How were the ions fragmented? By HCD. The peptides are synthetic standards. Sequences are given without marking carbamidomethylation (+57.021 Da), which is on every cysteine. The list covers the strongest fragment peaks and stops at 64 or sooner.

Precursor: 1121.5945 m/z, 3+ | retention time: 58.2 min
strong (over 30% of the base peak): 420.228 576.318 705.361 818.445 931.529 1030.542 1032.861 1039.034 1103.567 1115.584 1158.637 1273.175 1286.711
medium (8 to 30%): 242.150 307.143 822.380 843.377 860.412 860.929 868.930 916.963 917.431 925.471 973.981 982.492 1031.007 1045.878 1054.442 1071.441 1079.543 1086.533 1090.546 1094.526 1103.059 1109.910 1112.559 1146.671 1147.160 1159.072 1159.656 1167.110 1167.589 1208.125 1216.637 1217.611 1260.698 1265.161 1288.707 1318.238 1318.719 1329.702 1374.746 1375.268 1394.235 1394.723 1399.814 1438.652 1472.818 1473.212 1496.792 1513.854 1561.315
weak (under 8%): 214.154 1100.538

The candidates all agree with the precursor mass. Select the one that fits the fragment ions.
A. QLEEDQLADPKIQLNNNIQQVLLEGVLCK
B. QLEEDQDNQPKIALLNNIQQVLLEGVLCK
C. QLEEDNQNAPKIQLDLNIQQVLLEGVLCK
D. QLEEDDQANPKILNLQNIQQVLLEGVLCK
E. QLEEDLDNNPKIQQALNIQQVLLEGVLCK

Option E. Compare the matched b and y ions: 23 for A, 24 for B, 24 for C, 23 for D and 29 for E.

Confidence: 0.99
Annotated peaks: 214.15: a2; 242.15: b2; 307.14: y2; 420.23: y3; 576.32: y5; 705.36: y6; 818.45: y7; 843.38: b7; 860.41: b15-NH3++; 868.93: b15++; 916.96: b16-NH3++; 925.47: b16++; 931.53: y8; 973.98: b17-NH3++; 982.49: b17++; 1039.03: b18++; 1054.44: b9-NH3; 1071.44: b9; 1094.53: b19-NH3++; 1103.06: b19++; 1115.58: p-H2O+++; 1146.67: y20++; 1158.64: y10; 1167.11: b20++; 1208.13: b21-NH3++; 1216.64: b21++; 1260.70: y22++; 1273.18: b22++; 1286.71: y11; 1318.24: y23++; 1329.70: b23++; 1374.75: y24++; 1394.24: b24++; 1399.81: y12; 1496.79: y26++; 1513.85: y13; 1561.32: y27++